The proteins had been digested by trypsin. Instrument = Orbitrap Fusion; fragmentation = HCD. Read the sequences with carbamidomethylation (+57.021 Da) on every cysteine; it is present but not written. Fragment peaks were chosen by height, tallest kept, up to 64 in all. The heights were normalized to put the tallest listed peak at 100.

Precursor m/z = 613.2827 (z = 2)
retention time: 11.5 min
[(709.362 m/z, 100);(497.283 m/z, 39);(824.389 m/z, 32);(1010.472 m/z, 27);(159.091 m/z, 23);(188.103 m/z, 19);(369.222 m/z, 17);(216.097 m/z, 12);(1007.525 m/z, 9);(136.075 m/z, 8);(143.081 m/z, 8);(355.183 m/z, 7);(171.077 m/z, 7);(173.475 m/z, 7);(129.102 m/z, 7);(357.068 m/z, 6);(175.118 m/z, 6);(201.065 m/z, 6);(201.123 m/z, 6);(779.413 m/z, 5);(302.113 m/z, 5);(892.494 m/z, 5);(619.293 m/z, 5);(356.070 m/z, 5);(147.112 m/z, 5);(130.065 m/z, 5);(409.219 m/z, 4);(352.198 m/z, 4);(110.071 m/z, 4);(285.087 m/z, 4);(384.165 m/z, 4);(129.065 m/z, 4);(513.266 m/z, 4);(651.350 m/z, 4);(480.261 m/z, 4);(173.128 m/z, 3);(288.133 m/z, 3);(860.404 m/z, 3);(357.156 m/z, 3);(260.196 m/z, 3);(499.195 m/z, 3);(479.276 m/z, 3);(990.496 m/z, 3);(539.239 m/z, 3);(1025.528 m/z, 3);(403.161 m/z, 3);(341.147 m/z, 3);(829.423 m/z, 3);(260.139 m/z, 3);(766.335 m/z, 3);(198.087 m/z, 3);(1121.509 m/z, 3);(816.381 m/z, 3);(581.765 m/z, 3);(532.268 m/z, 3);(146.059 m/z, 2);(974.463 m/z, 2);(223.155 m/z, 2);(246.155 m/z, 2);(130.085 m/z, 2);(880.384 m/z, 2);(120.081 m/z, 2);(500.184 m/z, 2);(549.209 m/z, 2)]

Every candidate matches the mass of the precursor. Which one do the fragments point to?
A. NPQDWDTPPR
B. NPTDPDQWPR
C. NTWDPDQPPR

Chosen: C (NTWDPDQPPR). Matches (b and y ions) = 2 for A, 1 for B and 8 for C.

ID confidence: confident
Peak assignments:
m/z 159.091: W immonium
m/z 175.118: y(1)+
m/z 188.103: a(2)+
m/z 198.087: b(2)-H2O+
m/z 216.097: b(2)+
m/z 260.139: int(TW-CO)
m/z 288.133: int(TW)
m/z 302.113: int(WD)
m/z 341.147: int(PDQ)
m/z 352.198: y(3)-NH3+
m/z 355.183: y(6)++
m/z 369.222: y(3)+
m/z 384.165: b(3)-H2O+
m/z 403.161: int(TWD)
m/z 480.261: y(4)-NH3+
m/z 497.283: y(4)+
m/z 499.195: b(4)-H2O+
m/z 500.184: b(4)-NH3+
m/z 709.362: y(6)+
m/z 824.389: y(7)+
m/z 1010.472: y(8)+